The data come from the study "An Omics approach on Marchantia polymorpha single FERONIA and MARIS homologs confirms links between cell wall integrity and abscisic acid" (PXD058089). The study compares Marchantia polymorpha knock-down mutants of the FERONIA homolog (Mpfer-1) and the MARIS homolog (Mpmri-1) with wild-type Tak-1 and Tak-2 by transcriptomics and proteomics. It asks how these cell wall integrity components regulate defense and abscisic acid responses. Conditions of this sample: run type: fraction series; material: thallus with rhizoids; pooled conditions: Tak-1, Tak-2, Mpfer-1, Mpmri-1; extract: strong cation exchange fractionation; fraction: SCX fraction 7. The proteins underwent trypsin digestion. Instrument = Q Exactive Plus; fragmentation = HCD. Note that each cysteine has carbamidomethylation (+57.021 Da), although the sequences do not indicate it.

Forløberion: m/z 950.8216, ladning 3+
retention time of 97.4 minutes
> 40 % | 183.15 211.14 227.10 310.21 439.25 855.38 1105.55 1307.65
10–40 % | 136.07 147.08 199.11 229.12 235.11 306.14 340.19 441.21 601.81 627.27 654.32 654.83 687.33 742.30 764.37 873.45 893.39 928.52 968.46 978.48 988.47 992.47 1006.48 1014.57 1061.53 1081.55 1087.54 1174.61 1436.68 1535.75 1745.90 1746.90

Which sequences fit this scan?
1) YAAISQDSGLVPIVEPEILLDGEHGID (99%)

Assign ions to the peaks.
136.07 is imm. Y, 183.15 is internal-PI-28, 199.11 is internal-EP-28, 211.14 is internal-PI, 227.10 is internal-EP, 229.12 is y(2)-18, 235.11 is b(2), 306.14 is b(3), 310.21 is internal-LVP, 340.19 is internal-PEI, 439.25 is internal-PIVE, 441.21 is y(4), 627.27 is y(6), 654.32 is y(12)^2, 654.83 is y(12)^2 M+1, 742.30 is y(7), 855.38 is y(8), 873.45 is y(16)^2, 893.39 is b(9), 968.46 is y(9), 988.47 is b(10)-18, 1006.48 is b(10), 1081.55 is y(10), 1087.54 is b(11)-18, 1105.55 is b(11), 1307.65 is y(12), 1436.68 is y(13), 1535.75 is y(14), 1745.90 is y(16), 1746.90 is y(16) M+1

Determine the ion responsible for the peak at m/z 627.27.
Peak m/z 627.27 -> y(6): the last 6 residues (GEHGID), charge 1+.

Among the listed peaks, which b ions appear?
b2, b3, b9, b10 and b11.